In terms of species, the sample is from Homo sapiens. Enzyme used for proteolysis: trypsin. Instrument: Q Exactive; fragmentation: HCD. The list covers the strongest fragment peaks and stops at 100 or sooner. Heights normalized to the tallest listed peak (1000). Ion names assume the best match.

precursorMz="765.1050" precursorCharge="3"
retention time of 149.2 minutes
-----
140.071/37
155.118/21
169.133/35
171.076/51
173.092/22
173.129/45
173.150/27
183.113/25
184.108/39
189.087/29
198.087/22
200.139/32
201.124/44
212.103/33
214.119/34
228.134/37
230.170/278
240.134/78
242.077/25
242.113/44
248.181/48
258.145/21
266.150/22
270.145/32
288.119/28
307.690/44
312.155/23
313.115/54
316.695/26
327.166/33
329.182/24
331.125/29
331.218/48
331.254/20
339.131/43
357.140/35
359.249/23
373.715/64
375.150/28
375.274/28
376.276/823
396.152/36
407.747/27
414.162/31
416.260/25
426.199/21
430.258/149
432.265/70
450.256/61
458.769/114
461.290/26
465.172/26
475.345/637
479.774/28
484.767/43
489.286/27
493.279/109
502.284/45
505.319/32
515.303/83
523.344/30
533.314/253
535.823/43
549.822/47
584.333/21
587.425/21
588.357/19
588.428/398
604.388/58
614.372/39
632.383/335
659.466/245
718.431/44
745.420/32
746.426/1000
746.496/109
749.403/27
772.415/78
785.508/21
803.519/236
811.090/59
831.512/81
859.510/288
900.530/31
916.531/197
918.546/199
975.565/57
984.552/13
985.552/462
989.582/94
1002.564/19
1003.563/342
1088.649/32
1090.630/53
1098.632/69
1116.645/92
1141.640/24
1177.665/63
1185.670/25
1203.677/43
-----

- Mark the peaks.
  - 376.276: y1
- 475.345: y2
- 588.428: y3
- 659.466: y4
- 746.496: y5
- 803.519: y6
- 918.546: y7
- 989.582: y8
- 1090.630: y9
- 1177.665: y10
- 331.218: b1
- 432.265: b2
- 533.314: b3
- 632.383: b4
- 746.426: b5
- 859.510: b6
- 916.531: b7
- 1003.563: b8
- 1116.645: b9
- 1203.677: b10
- 359.249: y1-NH3
- 785.508: y6-H2O
- 900.530: y7-H2O
- 515.303: b3-H2O
- 614.372: b4-H2O
- 985.552: b8-H2O
- 1098.632: b9-H2O
- 1185.670: b10-H2O
- 505.319: a3
- 604.388: a4
- 718.431: a5
- 831.512: a6
- 975.565: a8
- 1088.649: a9
- 171.076: int(ST-H2O)
- 173.092: int(TA)
- 173.129: int(TV-CO)
- 183.113: int(TV-H2O)
- 189.087: int(ST)
- 200.139: int(NI-CO)
- 201.124: int(TV)
- 214.119: int(VN)
- 228.134: int(NI)
- 240.134: int(IGS-H2O)
- 258.145: int(IGS)
- 288.119: int(TAD)
- 329.182: int(GSAL)
- 331.125: int(ADGS)
- 375.150: int(STAD)
- 230.170: intact tag

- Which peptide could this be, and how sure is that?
  [+229.1629]-TTTVNIGSISTADGSALVK[+229.1629], firm, 99%

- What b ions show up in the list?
  b1, b2, b3, b4, b5, b6, b7, b8, b9 and b10.

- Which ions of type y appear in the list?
  y1, y2, y3, y4, y5, y6, y7, y8, y9 and y10.

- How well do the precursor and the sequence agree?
  m/z calculated: 765.1054. Resulting error: -0.5 ppm.

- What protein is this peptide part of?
  Exosome complex component RRP43 (EXOSC8, Q96B26), residues 34 to 52.